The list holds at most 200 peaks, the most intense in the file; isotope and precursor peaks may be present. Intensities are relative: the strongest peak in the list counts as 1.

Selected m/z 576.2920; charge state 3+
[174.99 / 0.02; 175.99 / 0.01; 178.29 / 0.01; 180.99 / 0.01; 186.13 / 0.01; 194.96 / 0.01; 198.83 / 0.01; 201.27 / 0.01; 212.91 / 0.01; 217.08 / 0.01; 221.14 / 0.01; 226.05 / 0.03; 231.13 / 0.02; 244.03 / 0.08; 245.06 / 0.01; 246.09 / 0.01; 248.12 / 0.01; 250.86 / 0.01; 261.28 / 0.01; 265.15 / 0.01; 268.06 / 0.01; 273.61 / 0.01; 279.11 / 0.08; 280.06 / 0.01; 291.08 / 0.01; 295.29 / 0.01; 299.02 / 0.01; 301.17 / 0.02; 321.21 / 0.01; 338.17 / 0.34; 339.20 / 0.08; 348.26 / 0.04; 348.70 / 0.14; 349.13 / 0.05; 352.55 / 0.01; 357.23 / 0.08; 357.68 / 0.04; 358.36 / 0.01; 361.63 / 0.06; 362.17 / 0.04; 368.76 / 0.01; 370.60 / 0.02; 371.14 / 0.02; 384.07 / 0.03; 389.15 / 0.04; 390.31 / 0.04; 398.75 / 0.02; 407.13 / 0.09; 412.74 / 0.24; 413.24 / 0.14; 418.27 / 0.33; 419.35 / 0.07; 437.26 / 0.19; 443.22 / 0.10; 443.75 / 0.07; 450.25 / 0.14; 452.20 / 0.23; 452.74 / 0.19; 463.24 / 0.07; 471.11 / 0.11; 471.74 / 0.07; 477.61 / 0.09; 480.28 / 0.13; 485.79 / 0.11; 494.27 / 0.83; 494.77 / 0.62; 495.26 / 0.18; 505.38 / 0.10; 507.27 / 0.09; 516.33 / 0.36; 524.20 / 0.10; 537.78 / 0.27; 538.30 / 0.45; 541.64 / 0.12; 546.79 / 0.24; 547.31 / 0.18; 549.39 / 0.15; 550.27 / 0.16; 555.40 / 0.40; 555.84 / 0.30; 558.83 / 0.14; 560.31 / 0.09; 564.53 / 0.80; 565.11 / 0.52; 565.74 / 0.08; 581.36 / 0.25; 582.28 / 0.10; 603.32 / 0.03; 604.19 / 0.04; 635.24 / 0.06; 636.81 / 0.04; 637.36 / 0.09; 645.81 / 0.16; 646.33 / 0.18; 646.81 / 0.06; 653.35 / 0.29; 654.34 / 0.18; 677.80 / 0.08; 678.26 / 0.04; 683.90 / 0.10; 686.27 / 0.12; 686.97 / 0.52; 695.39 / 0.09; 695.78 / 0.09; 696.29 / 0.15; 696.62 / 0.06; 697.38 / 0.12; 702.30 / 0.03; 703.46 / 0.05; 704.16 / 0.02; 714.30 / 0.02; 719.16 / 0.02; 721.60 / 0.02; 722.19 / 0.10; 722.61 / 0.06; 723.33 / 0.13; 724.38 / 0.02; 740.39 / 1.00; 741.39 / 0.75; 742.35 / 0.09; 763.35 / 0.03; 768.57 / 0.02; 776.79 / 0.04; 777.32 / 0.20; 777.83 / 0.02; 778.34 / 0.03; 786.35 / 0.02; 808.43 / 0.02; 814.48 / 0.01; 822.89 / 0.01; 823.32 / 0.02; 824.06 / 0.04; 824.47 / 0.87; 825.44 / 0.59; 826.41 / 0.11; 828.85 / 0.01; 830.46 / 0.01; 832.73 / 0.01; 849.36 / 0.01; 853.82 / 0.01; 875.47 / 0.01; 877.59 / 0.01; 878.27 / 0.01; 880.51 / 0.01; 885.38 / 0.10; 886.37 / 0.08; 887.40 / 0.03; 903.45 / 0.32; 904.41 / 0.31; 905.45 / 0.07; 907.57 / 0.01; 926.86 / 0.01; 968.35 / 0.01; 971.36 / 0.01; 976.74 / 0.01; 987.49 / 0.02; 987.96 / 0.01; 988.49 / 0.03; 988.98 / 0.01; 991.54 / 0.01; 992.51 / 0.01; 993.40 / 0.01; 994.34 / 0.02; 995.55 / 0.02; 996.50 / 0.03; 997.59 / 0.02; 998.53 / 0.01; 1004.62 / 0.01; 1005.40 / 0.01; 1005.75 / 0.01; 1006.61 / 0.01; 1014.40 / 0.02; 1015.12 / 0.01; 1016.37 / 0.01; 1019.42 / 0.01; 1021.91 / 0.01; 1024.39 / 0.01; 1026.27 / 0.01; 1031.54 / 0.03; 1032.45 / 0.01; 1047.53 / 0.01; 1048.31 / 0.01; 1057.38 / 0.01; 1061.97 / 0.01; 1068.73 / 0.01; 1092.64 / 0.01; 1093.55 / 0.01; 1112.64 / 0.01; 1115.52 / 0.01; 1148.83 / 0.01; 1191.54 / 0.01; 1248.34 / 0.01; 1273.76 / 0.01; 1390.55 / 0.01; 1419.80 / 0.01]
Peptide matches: {"(tmtpro)-LYDQYSDTVYR": "very strong"}
Molecular formula: C72[13C]7H116N16[15N]2O25; Monoisotopic mass: 1725.8535 Da; Matched intensity: 41%; Bond coverage: 9 of 10; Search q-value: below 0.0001; Observed mass: 1725.854 Da
Marked peaks:
y2	338.17
a1	390.31
b4^2	412.74
b1	418.27
y3	437.26
y7-H2O^2	443.22
y7^2	452.20
b5^2	494.27
y8-H2O^2	507.27
y8^2	516.33
b6^2	537.78
y4	538.30
b2	581.36
b2 isotope	582.28
b8-H2O^2	636.81
b8^2	645.81
y5	653.35
b9^2	695.39
b3	696.29
y6-NH3	723.33
y6-NH3 isotope	724.38
y6	740.39
b4	824.47
b4 isotope	825.44
y7-H2O	885.38
y7	903.45
b5	987.49
y8	1031.54
y8 isotope	1032.45

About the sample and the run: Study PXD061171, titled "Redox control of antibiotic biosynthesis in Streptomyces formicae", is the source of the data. The sample under study is from Streptomyces formicae. Experimental condition: material: whole-cell biomass; medium: SFM agar; time: 5 days growth. Cleavage enzyme: trypsin. Run on Orbitrap Eclipse, fragmented with CID. MS2 resolution: low (0.5 m/z tolerance).